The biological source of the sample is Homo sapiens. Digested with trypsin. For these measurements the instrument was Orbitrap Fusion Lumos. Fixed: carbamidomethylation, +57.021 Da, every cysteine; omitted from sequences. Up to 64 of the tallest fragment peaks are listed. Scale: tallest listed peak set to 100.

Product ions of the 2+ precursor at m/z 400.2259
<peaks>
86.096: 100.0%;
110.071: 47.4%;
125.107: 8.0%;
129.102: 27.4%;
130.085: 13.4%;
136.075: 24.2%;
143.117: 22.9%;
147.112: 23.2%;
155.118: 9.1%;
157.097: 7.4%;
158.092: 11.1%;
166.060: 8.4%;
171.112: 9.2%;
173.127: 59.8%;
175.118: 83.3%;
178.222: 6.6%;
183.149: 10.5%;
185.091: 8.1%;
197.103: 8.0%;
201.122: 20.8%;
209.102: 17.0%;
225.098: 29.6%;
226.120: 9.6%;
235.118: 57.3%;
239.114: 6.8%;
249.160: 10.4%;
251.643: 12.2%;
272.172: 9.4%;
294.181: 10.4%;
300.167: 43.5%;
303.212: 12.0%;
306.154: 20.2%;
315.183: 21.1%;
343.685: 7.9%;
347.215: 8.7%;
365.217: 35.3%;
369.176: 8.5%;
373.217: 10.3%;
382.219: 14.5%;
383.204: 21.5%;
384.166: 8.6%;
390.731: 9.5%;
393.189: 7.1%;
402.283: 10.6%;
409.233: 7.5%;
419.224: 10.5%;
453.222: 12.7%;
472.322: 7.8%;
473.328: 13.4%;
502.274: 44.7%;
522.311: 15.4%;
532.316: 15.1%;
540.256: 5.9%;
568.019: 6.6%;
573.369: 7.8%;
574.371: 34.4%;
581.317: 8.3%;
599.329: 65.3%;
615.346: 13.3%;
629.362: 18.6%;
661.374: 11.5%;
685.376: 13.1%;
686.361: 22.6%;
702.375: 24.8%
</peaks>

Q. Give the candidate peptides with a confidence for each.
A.
1) LSPHAFK (prob. 99%)

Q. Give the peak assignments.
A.
86.096 → L/I immonium
110.071 → H immonium
129.102 → y1-H2O
130.085 → y1-NH3
147.112 → y1
173.127 → a2
201.122 → b2
251.643 → y4^2
294.181 → y2
300.167 → y5^2
306.154 → internal PHA
343.685 → y6^2
365.217 → y3
393.189 → internal SPHA
453.222 → internal PHAF
502.274 → y4
599.329 → y5
686.361 → y6